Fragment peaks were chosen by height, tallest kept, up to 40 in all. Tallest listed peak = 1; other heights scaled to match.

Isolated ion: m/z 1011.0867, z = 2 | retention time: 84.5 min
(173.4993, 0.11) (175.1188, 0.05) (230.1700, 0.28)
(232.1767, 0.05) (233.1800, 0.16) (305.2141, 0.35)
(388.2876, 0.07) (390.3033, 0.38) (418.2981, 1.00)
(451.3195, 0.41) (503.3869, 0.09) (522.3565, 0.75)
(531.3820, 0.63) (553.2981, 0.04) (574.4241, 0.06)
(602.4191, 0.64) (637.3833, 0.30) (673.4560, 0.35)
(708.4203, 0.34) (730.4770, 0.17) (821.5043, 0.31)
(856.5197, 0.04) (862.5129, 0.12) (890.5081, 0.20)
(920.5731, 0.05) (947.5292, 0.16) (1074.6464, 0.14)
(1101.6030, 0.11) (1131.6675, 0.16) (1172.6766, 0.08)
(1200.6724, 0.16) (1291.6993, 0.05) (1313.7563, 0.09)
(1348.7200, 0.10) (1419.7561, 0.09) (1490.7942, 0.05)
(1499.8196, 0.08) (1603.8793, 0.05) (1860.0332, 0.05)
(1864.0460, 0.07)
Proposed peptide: (tmtpro)-LLAAGC(cam)GPGVLADAK(tmtpro) (near certain)
Calculated monoisotopic mass: 2020.1636 Da
Precursor error: -2.4 ppm
Cleavages seen: 13 of 14
Protein: Phagosome assembly factor 1 (Phaf1, O08654)
Location: 217-231
Observed mass: 2020.159 Da
Matched peaks:
b1: 418.30
y2: 522.36
b3: 602.42
b2: 531.38
y1: 451.32
a1: 390.30
b4: 673.46
tag ion: 305.21
y4: 708.42
y5: 821.50
y3: 637.38
b6: 890.51
b5: 730.48
b7: 947.53
y9: 1131.67
b10: 1200.67
y8: 1074.65
a6: 862.51
b9: 1101.60
y11: 1348.72
a2: 503.39
b11: 1313.76
y12: 1419.76
b13: 1499.82
a10: 1172.68
a3: 574.42
y13: 1490.79
y14: 1603.88
y10: 1291.70
y6: 920.57
internal-PGVLAD: 553.30

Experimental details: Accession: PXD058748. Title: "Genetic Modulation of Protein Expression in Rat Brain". The biological source of the sample is Rattus norvegicus. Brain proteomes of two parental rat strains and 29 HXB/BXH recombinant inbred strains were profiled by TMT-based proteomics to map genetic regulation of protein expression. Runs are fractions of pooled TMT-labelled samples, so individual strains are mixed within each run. Whole brain lysed in urea, Lys-C and trypsin digestion, 11-plex or 16-plex TMT labelling, offline basic reversed-phase fractionation, acidic LC-MS/MS on Orbitrap Fusion. Conditions of this sample: material: whole brain. Digestion enzyme: trypsin. Fragmentation by HCD; spectra measured on Orbitrap Fusion.